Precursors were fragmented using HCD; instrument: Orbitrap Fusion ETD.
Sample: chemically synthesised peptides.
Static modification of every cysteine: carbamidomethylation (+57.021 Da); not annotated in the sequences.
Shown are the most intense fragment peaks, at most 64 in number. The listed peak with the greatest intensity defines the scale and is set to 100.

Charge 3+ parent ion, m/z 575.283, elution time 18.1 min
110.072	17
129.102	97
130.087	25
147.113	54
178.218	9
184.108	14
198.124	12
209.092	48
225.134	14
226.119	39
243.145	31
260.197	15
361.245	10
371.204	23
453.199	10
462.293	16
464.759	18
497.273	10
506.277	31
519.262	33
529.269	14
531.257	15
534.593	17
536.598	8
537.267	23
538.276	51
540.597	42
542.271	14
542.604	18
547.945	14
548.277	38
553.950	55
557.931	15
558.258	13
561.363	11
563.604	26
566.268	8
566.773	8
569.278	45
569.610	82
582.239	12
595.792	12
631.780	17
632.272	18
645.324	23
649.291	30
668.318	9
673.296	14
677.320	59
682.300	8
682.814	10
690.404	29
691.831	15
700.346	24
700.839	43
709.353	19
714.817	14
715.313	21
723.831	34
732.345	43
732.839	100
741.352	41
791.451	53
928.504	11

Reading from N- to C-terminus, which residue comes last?
Lysine, symbol K.

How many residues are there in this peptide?
Residue count: 14.

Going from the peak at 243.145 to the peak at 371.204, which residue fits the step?
It works out to 128.059, which fits glutamine (Q) (residue mass 128.059).

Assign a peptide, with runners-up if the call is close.
NKQYDM(+15.99)HTEVTTLK
Est. probability: 0.99

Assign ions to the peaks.
y1-H2O 129.102 | p-NH3(3+) 569.610 | y11(2+) 677.320 | p-CH4SO(3+) 553.950 | y1 147.113 | y7 791.451 | y9(2+) 538.276 | p-H2O(3+) 569.278 | y12-H2O(2+) 732.345 | y12(2+) 741.352 | b2-NH3 226.119 | b2 243.145 | y9-CH4SO(2+) 506.277 | b5 649.291 | y6 690.404 | y1-NH3 130.087 | b3 371.204 | y11-CH4SO(2+) 645.324 | y13(3+) 537.267 | y12-CH4SO(2+) 709.353 | b5-NH3 632.272 | y8(2+) 464.759 | b10(2+) 631.780 | immonium H 110.072 | y4 462.293 | y2 260.197 | y9-H2O(2+) 529.269 | b2-H2O 225.134 | b11-H2O(2+) 673.296 | b9(2+) 582.239 | y10(2+) 595.792 | y5 561.363 | y8 928.504 | y3 361.245 | y11-H2O(2+) 668.318 | b11(2+) 682.300